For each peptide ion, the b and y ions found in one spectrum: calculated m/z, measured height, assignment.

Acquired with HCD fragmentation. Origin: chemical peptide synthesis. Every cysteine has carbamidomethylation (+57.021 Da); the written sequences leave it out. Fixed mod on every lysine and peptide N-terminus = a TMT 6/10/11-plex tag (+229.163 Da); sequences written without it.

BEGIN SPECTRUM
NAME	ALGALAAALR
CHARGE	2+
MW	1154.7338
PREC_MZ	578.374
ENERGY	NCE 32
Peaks
175.119 (1000) y1
288.203 (50) y2
301.207 (650) b1
343.221 (20) y7++
359.240 (40) y3
414.291 (390) b2
430.277 (60) y4
471.313 (120) b3
501.314 (110) y5
542.350 (260) b4
614.398 (110) y6
655.434 (330) b5
685.436 (90) y7
726.471 (360) b6
742.457 (490) y8
797.508 (380) b7
855.541 (470) y9
868.545 (590) b8
981.629 (240) b9
END SPECTRUM

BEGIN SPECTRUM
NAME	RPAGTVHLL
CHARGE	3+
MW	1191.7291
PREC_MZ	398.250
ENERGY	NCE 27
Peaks
132.102 (20) y1
245.186 (100) y2
356.719 (40) b5++
406.253 (600) b6++
474.782 (1000) b7++
531.325 (30) b8++
811.499 (70) b6
END SPECTRUM

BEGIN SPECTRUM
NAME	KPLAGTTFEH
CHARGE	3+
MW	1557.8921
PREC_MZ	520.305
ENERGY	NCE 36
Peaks
156.077 (1000) y1
285.119 (80) y2
294.218 (160) b1++
342.744 (20) b2++
399.286 (60) b3++
432.188 (20) y3
434.805 (90) b4++
463.315 (70) b5++
513.839 (240) b6++
564.363 (550) b7++
587.428 (140) b1
637.897 (180) b8++
702.419 (360) b9++
762.342 (20) y7
972.479 (30) y9
END SPECTRUM

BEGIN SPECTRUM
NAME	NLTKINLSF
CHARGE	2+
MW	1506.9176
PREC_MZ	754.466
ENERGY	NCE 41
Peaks
166.086 (50) y1
253.118 (50) y2
344.213 (570) b1
457.297 (350) b2
458.305 (480) b4++
514.847 (280) b5++
558.345 (400) b3
571.869 (1000) b6++
628.411 (190) b7++
671.927 (110) b8++
915.603 (70) b4
950.587 (90) y6
1028.687 (30) b5
1051.635 (100) y7
1142.730 (40) b6
1164.719 (50) y8
END SPECTRUM

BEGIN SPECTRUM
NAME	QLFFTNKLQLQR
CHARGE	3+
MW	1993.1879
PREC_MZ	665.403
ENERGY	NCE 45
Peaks
120.081 (650) F immonium
175.119 (570) y1
303.178 (100) y2
358.229 (1000) b1
416.262 (90) y3
471.313 (660) b2
507.835 (10) y6++
544.320 (130) y4
564.856 (30) y7++
615.380 (20) y8++
618.381 (520) b3
657.404 (140) y5
669.403 (180) b7++
688.914 (30) y9++
725.945 (70) b8++
762.448 (50) y10++
765.450 (200) b4
789.974 (50) b9++
818.990 (20) y11++
866.497 (90) b5
910.545 (10) b11++
980.540 (170) b6
1014.662 (20) y6
1128.705 (50) y7
1229.753 (60) y8
1376.821 (60) y9
1523.890 (40) y10
1636.974 (30) y11
END SPECTRUM

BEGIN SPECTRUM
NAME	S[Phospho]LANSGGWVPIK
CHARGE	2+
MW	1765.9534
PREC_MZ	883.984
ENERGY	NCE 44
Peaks
376.276 (1000) y1
397.169 (170) b1
489.360 (160) y2
510.253 (30) b2
581.290 (30) b3
586.413 (1000) y3
685.481 (90) y4
695.333 (20) b4
896.408 (30) b7
END SPECTRUM

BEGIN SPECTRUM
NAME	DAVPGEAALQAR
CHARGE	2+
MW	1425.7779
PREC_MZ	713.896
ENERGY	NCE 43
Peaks
175.119 (340) y1
246.156 (80) y2
345.197 (790) b1
374.215 (50) y3
416.234 (1000) b2
487.299 (300) y4
515.303 (650) b3
558.336 (30) y5
612.355 (20) b4
629.373 (140) y6
669.377 (40) b5
758.416 (10) y7
798.419 (100) b6
815.437 (40) y8
869.457 (70) b7
912.490 (300) y9
940.494 (60) b8
1011.558 (30) y10
1053.578 (10) b9
1082.595 (120) y11
1252.673 (10) b11
END SPECTRUM

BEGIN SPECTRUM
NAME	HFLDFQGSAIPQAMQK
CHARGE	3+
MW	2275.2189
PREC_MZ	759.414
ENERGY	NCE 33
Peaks
318.191 (10) y3++
367.229 (60) b1
371.708 (100) b4++
376.276 (220) y1
417.739 (20) y5++
445.242 (50) b5++
466.265 (420) y6++
504.334 (180) y2
509.271 (320) b6++
514.298 (60) b2
522.807 (30) y7++
537.782 (290) b7++
581.298 (120) b8++
616.817 (60) b9++
627.382 (90) b3
635.375 (200) y3
706.412 (280) y4
742.409 (200) b4
834.471 (60) y5
889.477 (150) b5
931.523 (1000) y6
1017.536 (60) b6
1044.607 (20) y7
1074.557 (30) b7
1161.589 (40) b8
1232.626 (170) b9
1345.710 (120) b10
END SPECTRUM